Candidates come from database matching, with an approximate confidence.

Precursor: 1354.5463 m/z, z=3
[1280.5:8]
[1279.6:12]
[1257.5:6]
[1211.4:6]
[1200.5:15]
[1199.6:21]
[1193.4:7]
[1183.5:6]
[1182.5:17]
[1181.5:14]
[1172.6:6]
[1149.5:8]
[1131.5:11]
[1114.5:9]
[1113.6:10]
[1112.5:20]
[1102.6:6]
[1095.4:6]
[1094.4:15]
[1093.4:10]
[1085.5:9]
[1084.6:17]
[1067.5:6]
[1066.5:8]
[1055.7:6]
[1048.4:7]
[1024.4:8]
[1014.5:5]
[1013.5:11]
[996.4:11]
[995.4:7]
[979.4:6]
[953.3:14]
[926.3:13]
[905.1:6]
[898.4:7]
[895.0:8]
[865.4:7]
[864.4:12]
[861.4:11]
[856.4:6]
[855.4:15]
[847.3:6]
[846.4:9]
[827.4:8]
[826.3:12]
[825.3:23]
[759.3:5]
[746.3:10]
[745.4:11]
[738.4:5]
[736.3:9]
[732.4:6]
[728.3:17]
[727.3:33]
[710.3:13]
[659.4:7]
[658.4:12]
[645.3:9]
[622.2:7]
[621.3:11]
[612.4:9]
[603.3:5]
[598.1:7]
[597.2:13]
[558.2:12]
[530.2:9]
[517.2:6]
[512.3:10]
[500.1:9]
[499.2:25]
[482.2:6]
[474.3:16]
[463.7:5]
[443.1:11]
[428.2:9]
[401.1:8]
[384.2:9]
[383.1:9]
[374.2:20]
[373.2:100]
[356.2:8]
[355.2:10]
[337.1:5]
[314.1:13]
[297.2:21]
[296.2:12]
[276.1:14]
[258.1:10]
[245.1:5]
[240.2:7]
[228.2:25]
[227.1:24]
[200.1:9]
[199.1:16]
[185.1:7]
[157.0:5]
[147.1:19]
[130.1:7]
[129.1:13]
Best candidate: RAS(ph)SDLDQASVSPSEEDSES(ph)PSESEKTSDQDFTPEK, probability 0.25; RASS(ph)DLDQASVSPSEEDSES(ph)PSESEKTSDQDFTPEK, probability 0.15; RAS(ph)SDLDQASVSPSEEDSESPS(ph)ESEKTSDQDFTPEK, probability 0.10; RAS(ph)SDLDQASVSPSEEDSESPSES(ph)EKTSDQDFTPEK, probability 0.05; another sequence or form, probability 0.45
Too few site-determining ions to place the modification firmly.
Neutral mass: 4060.617 Da
Peak assignments, taking the likeliest candidate:
m/z 129.1: a1 or y1-H2O
m/z 147.1: y1
m/z 228.2: b2
m/z 276.1: y2
m/z 297.2: b3-H3PO4
m/z 355.2: y3-H2O
m/z 373.2: y3
m/z 374.2: y3 isotope
m/z 428.2: b8-H3PO4²⁺
m/z 463.7: b9-H3PO4²⁺
m/z 474.3: y4
m/z 482.2: b4
m/z 499.2: b5-H3PO4
m/z 500.1: b5-H3PO4 isotope
m/z 597.2: b5
m/z 598.1: b5 isotope
m/z 603.3: y5-H2O
m/z 612.4: b6-H3PO4
m/z 621.3: y5
m/z 710.3: b6
m/z 727.3: b7-H3PO4
m/z 728.3: b7-H3PO4 isotope
m/z 736.3: y6
m/z 825.3: b7
m/z 826.3: b7 isotope
m/z 846.4: y7-H2O
m/z 847.3: y7-H2O isotope
m/z 855.4: b8-H3PO4
m/z 856.4: b8-H3PO4 isotope
m/z 864.4: y7
m/z 865.4: y7 isotope
m/z 926.3: b9-H3PO4
m/z 953.3: b8
m/z 979.4: y8
m/z 1013.5: b10-H3PO4
m/z 1014.5: b10-H3PO4 isotope
m/z 1024.4: b9
m/z 1048.4: y9-H2O
m/z 1055.7: y19-H3PO4²⁺
m/z 1066.5: y9
m/z 1067.5: y9 isotope
m/z 1094.4: b10-NH3
m/z 1112.5: b11-H3PO4
m/z 1113.6: b11-H3PO4 isotope
m/z 1149.5: y10-H2O
m/z 1193.4: b11-NH3
m/z 1199.6: b12-H3PO4
m/z 1200.5: b12-H3PO4 isotope
m/z 1211.4: b22²⁺
m/z 1279.6: b12-H2O

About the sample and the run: The sample was sourced from Mus musculus. The measurements were made on Orbitrap Fusion Lumos. Low-resolution MS/MS; allow 0.5 m/z on fragment masses.